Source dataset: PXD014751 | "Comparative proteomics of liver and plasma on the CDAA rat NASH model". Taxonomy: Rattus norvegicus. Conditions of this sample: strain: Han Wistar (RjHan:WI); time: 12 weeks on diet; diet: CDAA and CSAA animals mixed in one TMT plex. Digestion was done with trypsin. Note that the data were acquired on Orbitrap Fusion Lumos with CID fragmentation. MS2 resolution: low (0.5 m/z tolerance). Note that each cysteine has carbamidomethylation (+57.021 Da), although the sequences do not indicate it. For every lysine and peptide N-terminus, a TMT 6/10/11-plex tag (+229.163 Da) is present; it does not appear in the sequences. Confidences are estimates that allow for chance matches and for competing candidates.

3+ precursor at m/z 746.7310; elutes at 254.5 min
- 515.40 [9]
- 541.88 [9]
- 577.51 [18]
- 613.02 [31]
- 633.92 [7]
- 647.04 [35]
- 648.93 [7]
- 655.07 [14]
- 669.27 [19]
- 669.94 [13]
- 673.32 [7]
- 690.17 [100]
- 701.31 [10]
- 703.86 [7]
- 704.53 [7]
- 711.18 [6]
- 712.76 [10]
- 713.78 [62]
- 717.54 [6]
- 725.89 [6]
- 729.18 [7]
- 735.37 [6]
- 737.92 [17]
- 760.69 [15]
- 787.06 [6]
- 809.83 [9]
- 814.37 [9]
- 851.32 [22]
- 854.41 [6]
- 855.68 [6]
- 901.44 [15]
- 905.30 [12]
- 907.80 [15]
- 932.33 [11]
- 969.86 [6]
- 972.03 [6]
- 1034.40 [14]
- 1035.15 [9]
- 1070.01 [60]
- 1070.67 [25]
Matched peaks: y5 at 701.31; y6 at 814.37; y7 at 901.44; b3 at 515.40; b8 at 854.41; b10(2+) at 541.88; b11(2+) at 577.51; b12(2+) at 613.02; b14(2+) at 712.76; b16(2+) at 851.32; b17(2+) at 907.80; b18(2+) at 972.03; b14-18(2+) at 703.86; b5 or b13(2+) at 669.27
Likeliest peptide: SVVPGGGAVEAALSIYLENY - 0.90
PTMs: only the fixed ones | Formula: C99[13C]4H161N22[15N]O32 | Share of listed intensity explained: 28% | Source protein: T-complex protein 1 subunit alpha (Tcp1, P28480) | Protein positions: 407-426 | Neutral mass: 2237.171 Da